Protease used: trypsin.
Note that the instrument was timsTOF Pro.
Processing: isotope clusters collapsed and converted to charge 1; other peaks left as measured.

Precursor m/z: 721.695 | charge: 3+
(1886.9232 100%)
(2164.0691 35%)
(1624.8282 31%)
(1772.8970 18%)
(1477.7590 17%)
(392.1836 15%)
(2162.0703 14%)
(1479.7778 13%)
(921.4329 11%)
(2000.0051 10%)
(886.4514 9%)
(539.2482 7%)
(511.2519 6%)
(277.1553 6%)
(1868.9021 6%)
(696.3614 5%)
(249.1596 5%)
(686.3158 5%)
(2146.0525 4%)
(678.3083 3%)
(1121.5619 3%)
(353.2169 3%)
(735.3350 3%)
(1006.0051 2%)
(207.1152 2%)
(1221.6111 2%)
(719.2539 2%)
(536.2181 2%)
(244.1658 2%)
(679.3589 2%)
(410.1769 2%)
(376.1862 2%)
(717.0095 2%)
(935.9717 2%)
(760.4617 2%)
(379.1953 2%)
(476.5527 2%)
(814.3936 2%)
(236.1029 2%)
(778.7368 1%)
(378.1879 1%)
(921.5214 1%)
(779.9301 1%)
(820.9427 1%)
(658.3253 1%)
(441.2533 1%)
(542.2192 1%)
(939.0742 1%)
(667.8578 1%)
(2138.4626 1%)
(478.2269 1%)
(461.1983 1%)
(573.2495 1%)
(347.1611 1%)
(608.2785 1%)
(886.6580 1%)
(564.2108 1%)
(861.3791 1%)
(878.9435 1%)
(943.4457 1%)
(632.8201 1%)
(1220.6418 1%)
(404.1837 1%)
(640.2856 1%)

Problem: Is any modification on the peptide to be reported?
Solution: Yes: carbamidomethylation on C16.

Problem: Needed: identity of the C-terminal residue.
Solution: It is lysine (K).

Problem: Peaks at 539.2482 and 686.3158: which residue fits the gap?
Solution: Taking the difference yields 147.0676, in agreement with phenylalanine (F), residue mass 147.0684.

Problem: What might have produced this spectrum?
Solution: YLDFFSGIVTVSVGHC[Carbamidomethyl]HPK
Reliability: 99%
Competing matches: -

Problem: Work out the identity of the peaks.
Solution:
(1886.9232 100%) y17
(2164.0691 35%) n/a
(1624.8282 31%) y15
(1772.8970 18%) n/a
(1477.7590 17%) y14
(392.1836 15%) b3
(2162.0703 14%) n/a
(1479.7778 13%) n/a
(921.4329 11%) y8
(2000.0051 10%) y18
(886.4514 9%) y16^2
(539.2482 7%) b4
(511.2519 6%) a4
(277.1553 6%) b2
(1868.9021 6%) y17-H2O
(696.3614 5%) n/a
(249.1596 5%) a2
(686.3158 5%) b5
(2146.0525 4%) n/a
(678.3083 3%) y5
(1121.5619 3%) y10
(353.2169 3%) n/a
(735.3350 3%) y6
(1006.0051 2%) n/a
(207.1152 2%) n/a
(1221.6111 2%) n/a
(719.2539 2%) n/a
(536.2181 2%) n/a
(244.1658 2%) y2
(679.3589 2%) n/a
(410.1769 2%) n/a
(376.1862 2%) int LDF
(717.0095 2%) n/a
(935.9717 2%) n/a
(760.4617 2%) n/a
(379.1953 2%) n/a
(476.5527 2%) n/a
(814.3936 2%) n/a
(236.1029 2%) n/a
(778.7368 1%) n/a
(378.1879 1%) n/a
(921.5214 1%) n/a
(779.9301 1%) n/a
(820.9427 1%) n/a
(658.3253 1%) a5
(441.2533 1%) n/a
(542.2192 1%) n/a
(939.0742 1%) n/a
(667.8578 1%) n/a
(2138.4626 1%) n/a
(478.2269 1%) n/a
(461.1983 1%) n/a
(573.2495 1%) n/a
(347.1611 1%) n/a
(608.2785 1%) n/a
(886.6580 1%) n/a
(564.2108 1%) n/a
(861.3791 1%) n/a
(878.9435 1%) n/a
(943.4457 1%) b8
(632.8201 1%) n/a
(1220.6418 1%) y11
(404.1837 1%) n/a
(640.2856 1%) n/a

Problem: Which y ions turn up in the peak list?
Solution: y2, y5, y6, y8, y10, y11, y14, y15, y16, y17 and y18.

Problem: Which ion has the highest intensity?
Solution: mz=1886.9232; ion=y17; description=the last 17 residues (DFFSGIVTVSVGHCHPK), charge 1+